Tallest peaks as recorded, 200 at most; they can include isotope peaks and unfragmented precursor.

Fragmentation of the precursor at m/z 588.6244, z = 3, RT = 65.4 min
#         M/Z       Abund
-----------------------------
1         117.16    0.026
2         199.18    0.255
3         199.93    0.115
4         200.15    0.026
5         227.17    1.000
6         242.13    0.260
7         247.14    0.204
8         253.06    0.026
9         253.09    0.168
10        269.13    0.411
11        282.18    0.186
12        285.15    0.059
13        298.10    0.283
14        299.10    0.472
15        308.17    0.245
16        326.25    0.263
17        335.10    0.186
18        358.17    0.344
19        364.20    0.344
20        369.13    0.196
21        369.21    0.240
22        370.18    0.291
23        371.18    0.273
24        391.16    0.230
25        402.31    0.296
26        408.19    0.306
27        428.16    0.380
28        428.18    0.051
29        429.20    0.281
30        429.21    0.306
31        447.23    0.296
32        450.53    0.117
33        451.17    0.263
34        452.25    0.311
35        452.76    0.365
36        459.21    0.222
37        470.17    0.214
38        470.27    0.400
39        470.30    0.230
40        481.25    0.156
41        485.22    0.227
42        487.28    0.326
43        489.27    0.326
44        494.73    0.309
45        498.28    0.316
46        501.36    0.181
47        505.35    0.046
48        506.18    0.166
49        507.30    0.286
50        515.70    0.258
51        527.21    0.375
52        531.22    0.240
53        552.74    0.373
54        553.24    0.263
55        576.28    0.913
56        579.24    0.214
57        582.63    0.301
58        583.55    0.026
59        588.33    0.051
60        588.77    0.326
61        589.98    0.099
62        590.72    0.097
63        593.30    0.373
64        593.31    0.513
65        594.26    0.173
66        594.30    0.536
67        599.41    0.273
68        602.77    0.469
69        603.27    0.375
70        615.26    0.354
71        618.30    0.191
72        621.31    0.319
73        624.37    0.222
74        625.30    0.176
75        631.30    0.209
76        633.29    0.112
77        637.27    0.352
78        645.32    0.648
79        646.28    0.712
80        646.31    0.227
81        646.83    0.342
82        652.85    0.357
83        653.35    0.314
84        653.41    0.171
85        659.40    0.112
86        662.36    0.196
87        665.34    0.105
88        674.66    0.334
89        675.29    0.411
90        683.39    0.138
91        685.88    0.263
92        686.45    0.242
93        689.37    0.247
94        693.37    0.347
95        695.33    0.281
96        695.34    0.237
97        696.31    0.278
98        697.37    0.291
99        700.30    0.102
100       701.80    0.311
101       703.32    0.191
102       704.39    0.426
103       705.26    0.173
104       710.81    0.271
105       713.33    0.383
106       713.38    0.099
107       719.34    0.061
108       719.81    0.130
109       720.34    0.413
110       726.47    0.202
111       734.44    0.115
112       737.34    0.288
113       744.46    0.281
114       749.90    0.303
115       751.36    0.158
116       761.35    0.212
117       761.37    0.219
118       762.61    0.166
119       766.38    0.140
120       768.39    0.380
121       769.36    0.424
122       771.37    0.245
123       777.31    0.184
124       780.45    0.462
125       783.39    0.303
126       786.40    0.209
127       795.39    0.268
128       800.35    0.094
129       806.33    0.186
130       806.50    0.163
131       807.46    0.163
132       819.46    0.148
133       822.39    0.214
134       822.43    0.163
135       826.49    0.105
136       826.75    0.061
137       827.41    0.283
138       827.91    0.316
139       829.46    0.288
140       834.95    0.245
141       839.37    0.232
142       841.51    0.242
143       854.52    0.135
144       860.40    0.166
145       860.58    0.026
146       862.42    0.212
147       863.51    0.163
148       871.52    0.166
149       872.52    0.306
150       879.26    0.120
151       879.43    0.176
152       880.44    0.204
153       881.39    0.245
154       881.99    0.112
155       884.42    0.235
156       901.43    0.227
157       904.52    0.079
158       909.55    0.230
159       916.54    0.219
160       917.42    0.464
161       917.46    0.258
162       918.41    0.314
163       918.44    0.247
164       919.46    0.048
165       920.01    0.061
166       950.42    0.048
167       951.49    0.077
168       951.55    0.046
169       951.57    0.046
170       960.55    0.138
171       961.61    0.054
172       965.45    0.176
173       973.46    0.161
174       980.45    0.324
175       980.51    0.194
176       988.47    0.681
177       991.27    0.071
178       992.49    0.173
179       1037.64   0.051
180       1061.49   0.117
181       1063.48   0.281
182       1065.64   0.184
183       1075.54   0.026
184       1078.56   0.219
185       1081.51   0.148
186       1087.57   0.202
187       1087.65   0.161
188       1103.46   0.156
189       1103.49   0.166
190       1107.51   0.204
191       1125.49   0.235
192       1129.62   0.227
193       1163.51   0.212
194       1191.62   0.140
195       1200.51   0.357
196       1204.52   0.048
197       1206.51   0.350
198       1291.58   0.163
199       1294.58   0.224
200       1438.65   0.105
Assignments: y_4 at 358.17, y_5 +A at 429.21, y_6 +F at 576.28, y_7 +H at 713.33, y_8 +F at 860.40, y_9 +G at 917.42, y_9^2 at 459.21, y_10 +A at 988.47, y_10^2 at 494.73, y_11 +D at 1103.49, y_12 +T at 1204.52, y_12^2 at 602.77, y_13 +S at 1291.58, y_13^2 at 646.28, y_14 +F at 1438.65, y_14^2 at 719.81, y_15^2 +V at 769.36, b_2 +LL at 227.17, b_3 +V at 326.25, y_7-18 at 695.33, y_7-17 at 696.31, y_12-17^2 at 594.26, y_13-18^2 at 637.27, y_14-18^2 at 710.81, a_2 at 199.18, p-18^3 at 582.63, int FSTD at 451.17, y_12^2 iso1 at 603.27, y_9 iso1 at 918.41
Putative peptide: LLVFSTDAGFHFAGD(-18.01)GK (prob. 85%)
Chemical formula: C83H118N20O23; Monoisotopic mass: 1762.8679 Da; Explained intensity: 21%; Bonds covered: 12 of 16; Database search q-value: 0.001; Protein: Integrin beta-1 (ITGB1, P05556); Organism: Homo sapiens; Residues the ladder does not order: G14-K17

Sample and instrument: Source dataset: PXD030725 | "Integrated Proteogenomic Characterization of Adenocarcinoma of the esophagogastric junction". The sample was prepared from Homo sapiens. Recorded for this sample: material: esophagogastric junction tissue. The protease here was trypsin. Measurements were performed with autoflex as the instrument.